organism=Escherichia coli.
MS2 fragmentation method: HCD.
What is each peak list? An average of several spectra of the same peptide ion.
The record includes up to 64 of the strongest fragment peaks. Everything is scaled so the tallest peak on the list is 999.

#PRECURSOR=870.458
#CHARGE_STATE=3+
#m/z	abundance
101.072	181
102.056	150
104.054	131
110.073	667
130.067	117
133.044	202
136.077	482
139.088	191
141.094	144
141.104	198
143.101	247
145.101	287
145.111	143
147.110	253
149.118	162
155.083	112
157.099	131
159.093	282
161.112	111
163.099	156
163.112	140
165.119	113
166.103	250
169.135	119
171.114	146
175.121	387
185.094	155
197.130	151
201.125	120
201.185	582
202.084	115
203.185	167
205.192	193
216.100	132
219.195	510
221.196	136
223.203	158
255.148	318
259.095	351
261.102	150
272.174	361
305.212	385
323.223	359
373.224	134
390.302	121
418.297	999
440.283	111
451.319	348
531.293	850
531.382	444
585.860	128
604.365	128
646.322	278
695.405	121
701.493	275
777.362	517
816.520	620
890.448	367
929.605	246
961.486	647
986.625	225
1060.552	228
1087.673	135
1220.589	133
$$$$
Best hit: (+304.21)-IIGIDLGTTNSC(+57.02)VAIMDGTTPR
Chance of being right: 99%
Elemental formula: C103[13C]7H189N30[15N]O37S2; Calculated monoisotopic mass: 2608.3507 Da; Bond coverage: 17 of 21; Source protein: Chaperone protein DnaK (dnaK, P0A6Y8); Location: 4-25; Protein's organism: Escherichia coli; Residues whose order the peaks leave open: G3-I4, T9-S11, G18-T19
Peak assignments: y1 at 175.121, y2 at 272.174, y3 at 373.224, y5 at 531.293, y6 at 646.322, y7 at 777.362, y8 at 890.448, y9 at 961.486, y10 at 1060.552, y11 at 1220.589, b1 at 418.297, b2 at 531.382, b4 at 701.493, b5 at 816.520, b6 at 929.605, b7 at 986.625, b8 at 1087.673, y2-NH3 at 255.148, a1 at 390.302, internal IG at 171.114, internal NS at 202.084, internal TN at 216.100, M immonium at 104.054, C(cam) immonium at 133.044, cleaved tag at 305.212